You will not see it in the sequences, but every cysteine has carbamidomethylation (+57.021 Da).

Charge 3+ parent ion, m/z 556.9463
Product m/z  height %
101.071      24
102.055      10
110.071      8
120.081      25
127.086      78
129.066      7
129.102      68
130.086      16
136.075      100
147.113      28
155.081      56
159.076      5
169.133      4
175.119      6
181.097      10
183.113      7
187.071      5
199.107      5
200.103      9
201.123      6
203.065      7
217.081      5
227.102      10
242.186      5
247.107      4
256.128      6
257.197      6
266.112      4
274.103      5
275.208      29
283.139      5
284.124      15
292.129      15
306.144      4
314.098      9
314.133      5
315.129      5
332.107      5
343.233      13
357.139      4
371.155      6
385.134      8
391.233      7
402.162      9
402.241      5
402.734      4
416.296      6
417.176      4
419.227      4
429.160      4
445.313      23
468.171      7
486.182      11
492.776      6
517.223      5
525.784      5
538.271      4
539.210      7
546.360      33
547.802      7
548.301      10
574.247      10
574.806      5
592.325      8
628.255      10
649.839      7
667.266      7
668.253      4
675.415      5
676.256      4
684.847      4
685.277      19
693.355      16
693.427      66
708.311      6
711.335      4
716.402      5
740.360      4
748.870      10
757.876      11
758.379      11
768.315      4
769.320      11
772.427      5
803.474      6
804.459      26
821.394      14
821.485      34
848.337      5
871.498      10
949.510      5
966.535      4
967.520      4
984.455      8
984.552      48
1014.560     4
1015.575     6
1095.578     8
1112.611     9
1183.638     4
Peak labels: y1+ +K at 147.113, y2+ +K at 275.208, y4+ +GI at 445.313, y5+ +T at 546.360, y6+ +F at 693.427, y7+ +Q at 821.485, y8+ +Y at 984.552, y8++ at 492.776, y9+ +Q at 1112.611, y10+ +A at 1183.638, y10++ at 592.325, y11++ +D at 649.839, y12++ +S at 693.355, y13++ +E at 757.876, b2+ +GP at 155.081, b3+ +E at 284.124, b4+ +S at 371.155, b5+ +D at 486.182, b7+ +AQ at 685.277, b8+ +Y at 848.337, y1-H2O+ at 129.102, y1-NH3+ at 130.086, y2-H2O+ at 257.197, y6-H2O+ at 675.415, y7-H2O+ at 803.474, y7-NH3+ at 804.459, y7-H2O++ at 402.241, y7-NH3++ at 402.734, y8-H2O+ at 966.535, y8-NH3+ at 967.520, y9-NH3+ at 1095.578, y9-H2O++ at 547.802, y12-NH3++ at 684.847, y13-H2O++ at 748.870, b3-H2O+ at 266.112, b5-H2O+ at 468.171, b6-H2O+ at 539.210, b7-H2O+ at 667.266, b7-NH3+ at 668.253, a2+ at 127.086, a3+ at 256.128, int(TG) at 159.076, int(DA) at 187.071, int(PE-CO) at 199.107, int(AQ) at 200.103, int(SD) at 203.065, int(ES) at 217.081, int(PE) at 227.102, int(IK) at 242.186, int(SDA) at 274.103, int(QY) at 292.129, int(FTG) at 306.144, int(ESD-H2O) at 314.098, int(PES) at 314.133, int(DAQ) at 315.129, int(ESD) at 332.107, int(SDAQ) at 402.162, int(FTGI) at 419.227, int(PESD) at 429.160, int(PESDAQ) at 628.255, immonium Q at 101.071, immonium E at 102.055, immonium F at 120.081, immonium Y at 136.075, y13++ M+1 at 758.379
Matches:
1) GPESDAQYQFTGIKK 0.99
Chemical formula: C74H113N19O25
Calculated monoisotopic mass: 1667.8155 Da
Mass error: +0.9 ppm
Cleavages seen: 12 of 14
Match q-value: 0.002
From protein: ATP synthase F(0) complex subunit k, mitochondrial (ATP5MK, Q96IX5)
Location: 3-17
Species: Homo sapiens
Neutral mass: 1667.817 Da
Cleavage: one end was not made by the enzyme
Residues whose order the peaks leave open: G1-P2, G12-I13

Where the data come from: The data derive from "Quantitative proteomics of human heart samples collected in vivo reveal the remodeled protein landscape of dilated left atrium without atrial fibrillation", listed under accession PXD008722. The biological material was derived from Homo sapiens. Experimental condition: material: right atrium biopsy; clinical group: mitral valve regurgitation; fraction: 8. The proteins underwent trypsin digestion. Spectra were acquired by HCD fragmentation; the instrument was Q Exactive.